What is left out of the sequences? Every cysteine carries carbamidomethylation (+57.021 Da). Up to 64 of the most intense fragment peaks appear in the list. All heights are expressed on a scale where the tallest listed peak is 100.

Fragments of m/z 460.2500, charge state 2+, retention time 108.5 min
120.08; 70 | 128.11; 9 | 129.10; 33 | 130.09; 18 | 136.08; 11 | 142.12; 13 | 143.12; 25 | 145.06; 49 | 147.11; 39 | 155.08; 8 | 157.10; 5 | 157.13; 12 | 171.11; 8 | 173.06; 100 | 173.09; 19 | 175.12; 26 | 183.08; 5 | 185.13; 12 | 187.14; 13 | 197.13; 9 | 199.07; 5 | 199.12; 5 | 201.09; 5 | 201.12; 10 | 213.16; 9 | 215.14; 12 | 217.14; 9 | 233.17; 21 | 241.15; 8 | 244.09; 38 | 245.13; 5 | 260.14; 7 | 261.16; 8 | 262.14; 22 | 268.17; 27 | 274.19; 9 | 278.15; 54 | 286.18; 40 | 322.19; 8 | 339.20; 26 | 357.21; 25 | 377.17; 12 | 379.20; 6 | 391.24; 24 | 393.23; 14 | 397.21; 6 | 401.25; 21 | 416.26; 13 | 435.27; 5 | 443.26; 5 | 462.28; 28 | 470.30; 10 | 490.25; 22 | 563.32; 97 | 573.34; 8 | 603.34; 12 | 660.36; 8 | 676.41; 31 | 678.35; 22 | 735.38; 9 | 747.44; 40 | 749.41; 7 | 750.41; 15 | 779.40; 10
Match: [Carbamyl]-EAITAIMK [firm]
Modified residues: carbamylation on the N-terminus
Molecular formula: C39H70N10O13S
Precursor error: +1.1 ppm
Protein match: Zinc finger protein 638 (ZNF638, Q14966)
Residues: 723-730
Organism: Homo sapiens
Neutral mass: 918.485 Da
Explained peaks:
y1-H2O 129.10
y1-NH3 130.09
a1 145.06
y1 147.11
internal-TA-H2O 155.08
internal-AI-CO 157.13
b1 173.06
internal-TA 173.09
internal-AI 185.13
internal-IT-CO 187.14
internal-IT-H2O 197.13
internal-IT 215.14
internal-IM-CO 217.14
b2 244.09
internal-IM 245.13
y2-H2O 260.14
internal-AIT-H2O 268.17
y2 278.15
internal-AIT 286.18
internal-AITA 357.21
y3 391.24
y4 462.28
y5 563.32
y6 676.41
y7 747.44

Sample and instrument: The origin of the sample is Homo sapiens. Recorded for this sample: run type: fraction series; strain: HEK293; material: cells; dose: 250 µg peptide; fraction: 02. The enzyme used for digestion was trypsin. Dissociation method: HCD.